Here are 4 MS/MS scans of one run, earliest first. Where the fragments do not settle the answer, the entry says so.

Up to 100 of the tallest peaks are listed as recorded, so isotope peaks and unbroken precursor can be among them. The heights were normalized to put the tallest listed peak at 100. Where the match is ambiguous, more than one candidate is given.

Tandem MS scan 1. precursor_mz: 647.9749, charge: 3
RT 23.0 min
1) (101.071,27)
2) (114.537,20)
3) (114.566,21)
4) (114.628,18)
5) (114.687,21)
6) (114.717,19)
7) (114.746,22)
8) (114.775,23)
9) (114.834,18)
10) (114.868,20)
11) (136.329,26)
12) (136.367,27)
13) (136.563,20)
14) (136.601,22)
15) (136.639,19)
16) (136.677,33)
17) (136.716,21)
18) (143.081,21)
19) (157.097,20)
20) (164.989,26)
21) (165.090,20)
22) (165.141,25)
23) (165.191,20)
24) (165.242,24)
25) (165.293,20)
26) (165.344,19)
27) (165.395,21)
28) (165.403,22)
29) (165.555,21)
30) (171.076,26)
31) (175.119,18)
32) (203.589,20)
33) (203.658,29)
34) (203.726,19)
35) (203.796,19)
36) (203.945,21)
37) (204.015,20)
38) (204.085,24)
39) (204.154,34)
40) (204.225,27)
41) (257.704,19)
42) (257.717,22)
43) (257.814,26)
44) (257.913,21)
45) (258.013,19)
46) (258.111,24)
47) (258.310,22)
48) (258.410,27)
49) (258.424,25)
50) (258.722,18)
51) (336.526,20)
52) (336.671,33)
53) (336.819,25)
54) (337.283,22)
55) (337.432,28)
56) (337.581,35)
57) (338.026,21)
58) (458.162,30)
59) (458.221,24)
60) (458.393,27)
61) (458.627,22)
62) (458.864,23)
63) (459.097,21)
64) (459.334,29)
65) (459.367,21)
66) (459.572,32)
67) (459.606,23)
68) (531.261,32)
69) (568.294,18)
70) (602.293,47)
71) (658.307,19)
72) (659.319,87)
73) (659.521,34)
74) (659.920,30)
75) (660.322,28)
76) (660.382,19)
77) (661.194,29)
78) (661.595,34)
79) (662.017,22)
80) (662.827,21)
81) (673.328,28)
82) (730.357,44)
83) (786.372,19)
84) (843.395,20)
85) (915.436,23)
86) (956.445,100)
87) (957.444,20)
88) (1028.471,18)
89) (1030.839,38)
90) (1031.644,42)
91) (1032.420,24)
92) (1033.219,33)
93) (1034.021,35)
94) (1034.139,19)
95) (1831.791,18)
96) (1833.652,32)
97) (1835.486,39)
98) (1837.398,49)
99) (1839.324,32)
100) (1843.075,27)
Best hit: (tmt)-DGEAGAQGAP(ox)GP(ox)AGP(ox)AGER, 75%
Ions assigned:
m/z 175.119: y1
m/z 673.328: y7
m/z 786.372: y8
m/z 843.395: y9
m/z 956.445: y10
m/z 531.261: b3
m/z 602.293: b4
m/z 659.319: b5
m/z 730.357: b6
m/z 915.436: b8
m/z 101.071: Imm-Q
m/z 660.322: b5 M+1
m/z 957.444: y10 M+1

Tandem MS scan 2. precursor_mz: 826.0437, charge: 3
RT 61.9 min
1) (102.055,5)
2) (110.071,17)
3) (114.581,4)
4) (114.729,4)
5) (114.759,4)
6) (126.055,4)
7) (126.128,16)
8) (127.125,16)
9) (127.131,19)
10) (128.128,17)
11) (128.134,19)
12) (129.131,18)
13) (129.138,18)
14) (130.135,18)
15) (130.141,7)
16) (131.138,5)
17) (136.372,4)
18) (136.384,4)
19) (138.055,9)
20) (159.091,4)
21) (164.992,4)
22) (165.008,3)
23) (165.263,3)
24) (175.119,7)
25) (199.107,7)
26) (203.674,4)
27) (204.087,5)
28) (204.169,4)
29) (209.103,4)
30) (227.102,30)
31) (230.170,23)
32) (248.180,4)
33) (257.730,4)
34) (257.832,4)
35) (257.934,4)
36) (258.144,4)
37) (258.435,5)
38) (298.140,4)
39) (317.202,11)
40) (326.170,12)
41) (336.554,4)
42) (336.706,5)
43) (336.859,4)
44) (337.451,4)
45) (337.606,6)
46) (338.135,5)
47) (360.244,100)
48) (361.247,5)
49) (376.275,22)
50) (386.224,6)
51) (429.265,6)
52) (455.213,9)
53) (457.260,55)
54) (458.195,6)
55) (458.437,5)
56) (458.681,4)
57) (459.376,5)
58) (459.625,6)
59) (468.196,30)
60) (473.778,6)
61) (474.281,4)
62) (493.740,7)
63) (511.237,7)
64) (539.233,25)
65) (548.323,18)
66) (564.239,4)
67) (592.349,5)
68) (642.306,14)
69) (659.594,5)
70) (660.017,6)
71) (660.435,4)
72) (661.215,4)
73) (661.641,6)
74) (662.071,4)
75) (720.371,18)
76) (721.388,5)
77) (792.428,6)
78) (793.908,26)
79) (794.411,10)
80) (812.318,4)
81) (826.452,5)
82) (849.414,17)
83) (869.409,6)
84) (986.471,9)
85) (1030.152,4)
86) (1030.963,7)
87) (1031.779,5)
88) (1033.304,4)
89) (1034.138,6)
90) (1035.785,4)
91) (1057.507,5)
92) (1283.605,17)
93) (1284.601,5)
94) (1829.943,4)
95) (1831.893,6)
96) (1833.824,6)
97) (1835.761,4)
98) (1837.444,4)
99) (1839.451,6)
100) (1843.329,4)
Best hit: (tmt)-SC(triox)AAEPEVEPEAHEGDGDK(tmt), 90%
PTMs: a TMT 6/10/11-plex tag on the N-terminus, trioxidation on C2 and a TMT 6/10/11-plex tag on K19; Calculated mass: 2475.1113 Da
Ions assigned:
m/z 376.275: y1
m/z 548.323: y3
m/z 720.371: y5
m/z 849.414: y6
m/z 986.471: y7
m/z 493.740: y7 2+
m/z 1057.507: y8
m/z 1283.605: y10
m/z 642.306: y10 2+
m/z 869.409: y14 2+
m/z 317.202: b1
m/z 468.196: b2
m/z 539.233: b3
m/z 511.237: a3
m/z 298.140: internal AEP
m/z 326.170: internal PEV
m/z 455.213: internal EPEV
m/z 564.239: internal PEAHE
m/z 102.055: Imm-E
m/z 110.071: Imm-H
m/z 230.170: cleaved tag
m/z 126.128: reporter
m/z 127.125: reporter
m/z 127.131: reporter
m/z 128.128: reporter
m/z 128.134: reporter
m/z 129.131: reporter
m/z 129.138: reporter
m/z 130.135: reporter
m/z 130.141: reporter
m/z 131.138: reporter
m/z 1284.601: y10 M+1

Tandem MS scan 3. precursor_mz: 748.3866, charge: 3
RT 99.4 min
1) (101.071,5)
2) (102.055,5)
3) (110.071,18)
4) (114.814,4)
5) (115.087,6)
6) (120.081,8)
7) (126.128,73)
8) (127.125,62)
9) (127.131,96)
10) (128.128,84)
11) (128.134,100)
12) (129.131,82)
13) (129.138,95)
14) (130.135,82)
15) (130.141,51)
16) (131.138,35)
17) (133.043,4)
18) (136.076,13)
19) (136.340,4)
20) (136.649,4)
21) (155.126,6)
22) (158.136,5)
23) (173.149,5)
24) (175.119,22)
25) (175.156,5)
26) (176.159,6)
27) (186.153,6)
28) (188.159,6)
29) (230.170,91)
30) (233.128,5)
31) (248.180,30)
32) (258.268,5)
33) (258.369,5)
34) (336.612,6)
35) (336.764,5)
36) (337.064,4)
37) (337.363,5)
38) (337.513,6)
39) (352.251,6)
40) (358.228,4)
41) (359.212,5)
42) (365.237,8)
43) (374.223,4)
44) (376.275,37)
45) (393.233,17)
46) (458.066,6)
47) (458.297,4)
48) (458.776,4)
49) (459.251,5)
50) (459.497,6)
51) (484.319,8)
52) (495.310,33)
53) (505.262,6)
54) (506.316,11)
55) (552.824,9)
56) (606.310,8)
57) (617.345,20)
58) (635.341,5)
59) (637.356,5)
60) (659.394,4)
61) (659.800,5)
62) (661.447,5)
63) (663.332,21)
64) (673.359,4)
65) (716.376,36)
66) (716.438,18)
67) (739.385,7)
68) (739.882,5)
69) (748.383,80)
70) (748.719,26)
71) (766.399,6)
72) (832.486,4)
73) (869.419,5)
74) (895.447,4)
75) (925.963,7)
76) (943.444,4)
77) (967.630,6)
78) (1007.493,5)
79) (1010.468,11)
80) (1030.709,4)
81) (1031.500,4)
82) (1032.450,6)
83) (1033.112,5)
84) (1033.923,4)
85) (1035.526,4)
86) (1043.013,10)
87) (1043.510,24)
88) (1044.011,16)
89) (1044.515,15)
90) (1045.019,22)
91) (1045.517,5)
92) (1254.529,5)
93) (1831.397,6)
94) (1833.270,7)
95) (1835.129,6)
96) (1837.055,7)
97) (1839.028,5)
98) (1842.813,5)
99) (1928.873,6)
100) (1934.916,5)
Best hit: (tmt)-YLMEEDEDAYK(tmt)K(tmt) plus a sodium ion in place of a proton (+21.982 Da), site not determined, 90%
Ions assigned:
m/z 376.275: y1
m/z 967.630: y4
m/z 484.319: y4 2+
m/z 552.824: y5 2+
m/z 617.345: y6 2+
m/z 739.385: y8 2+
m/z 869.419: y10 2+
m/z 925.963: y11 2+
m/z 393.233: b1
m/z 506.316: b2
m/z 637.356: b3
m/z 766.399: b4
m/z 895.447: b5
m/z 1010.468: b6
m/z 365.237: a1
m/z 748.383: p 3+
m/z 102.055: Imm-E
m/z 136.076: Imm-Y
m/z 230.170: cleaved tag
m/z 126.128: reporter
m/z 127.125: reporter
m/z 127.131: reporter
m/z 128.128: reporter
m/z 128.134: reporter
m/z 129.131: reporter
m/z 129.138: reporter
m/z 130.135: reporter
m/z 130.141: reporter
m/z 131.138: reporter
m/z 739.882: y8 2+ M+1
m/z 748.719: p 3+ M+1

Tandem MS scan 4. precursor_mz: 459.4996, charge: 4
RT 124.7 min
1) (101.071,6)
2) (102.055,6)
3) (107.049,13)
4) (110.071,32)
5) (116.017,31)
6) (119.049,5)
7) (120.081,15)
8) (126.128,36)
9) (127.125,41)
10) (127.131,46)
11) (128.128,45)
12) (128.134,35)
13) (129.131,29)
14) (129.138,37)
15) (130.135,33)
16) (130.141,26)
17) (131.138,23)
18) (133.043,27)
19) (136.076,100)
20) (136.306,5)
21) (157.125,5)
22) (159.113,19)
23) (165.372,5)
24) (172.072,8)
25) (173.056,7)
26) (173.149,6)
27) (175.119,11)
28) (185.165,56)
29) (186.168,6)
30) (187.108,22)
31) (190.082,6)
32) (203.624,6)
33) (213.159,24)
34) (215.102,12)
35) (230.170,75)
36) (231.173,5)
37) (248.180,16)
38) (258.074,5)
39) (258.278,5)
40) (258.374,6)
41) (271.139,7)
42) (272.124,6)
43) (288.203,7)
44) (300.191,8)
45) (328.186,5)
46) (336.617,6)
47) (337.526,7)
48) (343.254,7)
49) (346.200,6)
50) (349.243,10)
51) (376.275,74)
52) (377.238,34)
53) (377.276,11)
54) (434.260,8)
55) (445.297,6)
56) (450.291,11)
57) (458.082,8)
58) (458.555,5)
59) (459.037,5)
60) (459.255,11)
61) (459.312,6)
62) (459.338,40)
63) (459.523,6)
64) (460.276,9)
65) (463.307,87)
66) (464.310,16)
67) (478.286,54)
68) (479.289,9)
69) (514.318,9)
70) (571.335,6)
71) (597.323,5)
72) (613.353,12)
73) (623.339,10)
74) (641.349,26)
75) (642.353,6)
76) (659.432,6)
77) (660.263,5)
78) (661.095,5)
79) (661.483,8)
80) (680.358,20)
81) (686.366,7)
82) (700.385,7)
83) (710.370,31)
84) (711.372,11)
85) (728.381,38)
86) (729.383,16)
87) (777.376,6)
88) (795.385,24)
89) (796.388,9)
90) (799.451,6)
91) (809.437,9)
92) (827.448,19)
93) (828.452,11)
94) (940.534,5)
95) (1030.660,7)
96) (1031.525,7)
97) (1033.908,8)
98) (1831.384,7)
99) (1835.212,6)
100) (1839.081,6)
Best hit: (tmt)-FTYSVLVDGC(cam)SK(tmt) picked at isotope +1, 99%
PTMs: a TMT 6/10/11-plex tag on the N-terminus, carbamidomethylation on C10 and a TMT 6/10/11-plex tag on K12; Calculated mass: 1832.9748 Da
Ions assigned:
m/z 376.275: y1
m/z 463.307: y2
m/z 623.339: y3
m/z 680.358: y4
m/z 795.385: y5
m/z 597.323: y9 2+
m/z 377.238: b1
m/z 478.286: b2
m/z 641.349: b3
m/z 728.381: b4
m/z 827.448: b5
m/z 940.534: b6
m/z 445.297: y2-H2O
m/z 777.376: y5-H2O
m/z 710.370: b4-H2O
m/z 809.437: b5-H2O
m/z 349.243: a1
m/z 450.291: a2
m/z 613.353: a3
m/z 700.385: a4
m/z 799.451: a5
m/z 159.113: internal SV-CO
m/z 173.056: internal DG
m/z 185.165: internal VL-CO
m/z 187.108: internal SV
m/z 213.159: internal VL
m/z 215.102: internal VD
m/z 272.124: internal VDG
m/z 300.191: internal SVL
m/z 328.186: internal LVD
m/z 120.081: Imm-F
m/z 133.043: Imm-C(cam)
m/z 136.076: Imm-Y
m/z 230.170: cleaved tag
m/z 126.128: reporter
m/z 127.125: reporter
m/z 127.131: reporter
m/z 128.128: reporter
m/z 128.134: reporter
m/z 129.131: reporter
m/z 129.138: reporter
m/z 130.135: reporter
m/z 130.141: reporter
m/z 131.138: reporter
m/z 186.168: internal VL-CO M+1
m/z 231.173: cleaved tag M+1
m/z 377.276: y1 M+1
m/z 464.310: y2 M+1
m/z 479.289: b2 M+1
m/z 642.353: b3 M+1
m/z 711.372: b4-H2O M+1
m/z 729.383: b4 M+1
m/z 796.388: y5 M+1
m/z 828.452: b5 M+1

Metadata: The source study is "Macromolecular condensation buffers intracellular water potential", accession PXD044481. Sample species: Mus musculus. Sample details: material: primary lung fibroblasts; tmt channels: control, hypoosmotic, hyperosmotic, low temperature, high temperature (duplicates) mixed in one run. Protease for the digest: trypsin. Which instrument and fragmentation? Q Exactive and HCD.